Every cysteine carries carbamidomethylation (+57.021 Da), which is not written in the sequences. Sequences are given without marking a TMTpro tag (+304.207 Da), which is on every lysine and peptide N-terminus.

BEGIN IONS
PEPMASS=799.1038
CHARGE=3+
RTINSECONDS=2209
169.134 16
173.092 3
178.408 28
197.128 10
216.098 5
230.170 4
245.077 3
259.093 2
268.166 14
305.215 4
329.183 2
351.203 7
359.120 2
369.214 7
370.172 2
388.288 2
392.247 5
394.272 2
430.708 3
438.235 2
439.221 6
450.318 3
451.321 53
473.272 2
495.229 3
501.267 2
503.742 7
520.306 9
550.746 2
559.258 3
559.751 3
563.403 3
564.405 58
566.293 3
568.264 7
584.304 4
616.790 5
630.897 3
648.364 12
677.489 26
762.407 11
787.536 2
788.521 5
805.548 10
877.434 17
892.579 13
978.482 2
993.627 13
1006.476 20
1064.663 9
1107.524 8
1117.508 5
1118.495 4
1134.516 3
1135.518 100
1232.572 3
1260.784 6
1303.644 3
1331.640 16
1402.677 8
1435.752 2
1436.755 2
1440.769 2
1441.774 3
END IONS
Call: SQQNDEEPVATSQLLK - 0.99
Mass error: +0.3 ppm
Matched intensity: 82%
Bond coverage: 15 of 15
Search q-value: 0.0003
Protein: E3 ubiquitin-protein ligase UBR4 (UBR4, Q5T4S7)
Residues: 3111-3126
Residues the ladder does not order: none
Peak assignments: y1 = 451.321; y2 = 564.405; y3 = 677.489; y4 = 805.548; y5 = 892.579; y6 = 993.627; y7 = 1064.663; y9 = 1260.784; y9++ = 630.897; b1 = 392.247; b2 = 520.306; b3 = 648.364; b4 = 762.407; b5 = 877.434; b6 = 1006.476; b7 = 1135.518; b8 = 1232.572; b9 = 1331.640; b10 = 1402.677; y4-H2O = 787.536; y4-NH3 = 788.521; b7-H2O = 1117.508; b7-NH3 = 1118.495; a6 = 978.482; a7 = 1107.524; a9 = 1303.644; PV-CO internal = 169.134; AT internal = 173.092; PV internal = 197.128; SQ internal = 216.098; DE internal = 245.077; EE internal = 259.093; PVA internal = 268.166; SQL internal = 329.183; NDE internal = 359.120; PVAT internal = 369.214; PVATSQ internal = 584.304; intact tag = 305.215

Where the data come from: Material from Homo sapiens was analysed. Sample conditions: strain: HCT116; material: cell lysate; extract: soluble fraction after 48-58 °C heat gradient; multiplexed treatments: water control, O-acetyl-ADP-ribose, ADP-ribose, nicotinamide, NAD, AMP (1 mM each). Protease used: trypsin. Tandem mass spectra were obtained on Orbitrap Fusion Lumos by means of HCD fragmentation.